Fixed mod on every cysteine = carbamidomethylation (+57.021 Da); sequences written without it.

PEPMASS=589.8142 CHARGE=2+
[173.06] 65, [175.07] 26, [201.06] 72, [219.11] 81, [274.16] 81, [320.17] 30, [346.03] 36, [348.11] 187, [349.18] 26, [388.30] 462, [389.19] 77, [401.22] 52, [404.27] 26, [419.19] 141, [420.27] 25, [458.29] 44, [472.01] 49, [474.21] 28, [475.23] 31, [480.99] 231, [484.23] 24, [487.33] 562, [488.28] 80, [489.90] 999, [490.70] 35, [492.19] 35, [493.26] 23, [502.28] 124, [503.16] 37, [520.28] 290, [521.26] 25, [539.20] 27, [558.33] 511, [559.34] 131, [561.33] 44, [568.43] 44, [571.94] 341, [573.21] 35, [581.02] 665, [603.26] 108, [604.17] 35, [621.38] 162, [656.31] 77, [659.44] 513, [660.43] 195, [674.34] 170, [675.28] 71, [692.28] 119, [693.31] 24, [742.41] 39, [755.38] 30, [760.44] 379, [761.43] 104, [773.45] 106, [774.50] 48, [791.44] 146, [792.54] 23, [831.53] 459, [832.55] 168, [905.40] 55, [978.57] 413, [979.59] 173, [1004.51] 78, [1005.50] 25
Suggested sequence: TVM(ox)ATTAVNVR - 0.99
Elemental formula: C48H87N15O17S | Calculated monoisotopic mass: 1177.6125 Da | Backbone bonds with an ion: 9 of 10 | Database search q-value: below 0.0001 | Order not fixed by the main ion series: T1-V2
Peak identities: y1+ +R at 175.07 | y2+ +V at 274.16 | y3+ +N at 388.30 | y4+ +V at 487.33 | y5+ +A at 558.33 | y6+ +T at 659.44 | y7+ +T at 760.44 | y8+ +A at 831.53 | y9+ +M(ox) at 978.57 | y9++ at 489.90 | b2+ +TV at 201.06 | b3+ +M(ox) at 348.11 | b4+ +A at 419.19 | b5+ +T at 520.28 | b6+ +T at 621.38 | b7+ +A at 692.28 | b8+ +V at 791.44 | b9+ +N at 905.40 | b10+ +V at 1004.51 | y7-H2O+ at 742.41 | y9-H2O++ at 480.99 | b4-H2O+ at 401.22 | b5-H2O+ at 502.28 | b6-H2O+ at 603.26 | b7-H2O+ at 674.34 | b8-H2O+ at 773.45 | a2+ at 173.06 | a3+ at 320.17 | precursor-H2O++ at 581.02 | y3+ isotope at 389.19 | b4+ isotope at 420.27 | y4+ isotope at 488.28 | b5-H2O+ isotope at 503.16 | b5+ isotope at 521.26 | y5+ isotope at 559.34 | b6-H2O+ isotope at 604.17 | y6+ isotope at 660.43 | b7-H2O+ isotope at 675.28 | b7+ isotope at 693.31 | y7+ isotope at 761.43 | b8-H2O+ isotope at 774.50 | b8+ isotope at 792.54 | y8+ isotope at 832.55 | y9+ isotope at 979.59 | b10+ isotope at 1005.50

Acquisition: This one is from Cutibacterium granulosum DSM 20700. The digesting enzyme was trypsin. Instrument: Orbitrap Fusion Lumos, CID. Fragments were measured at unit resolution, so match them within 0.5 m/z.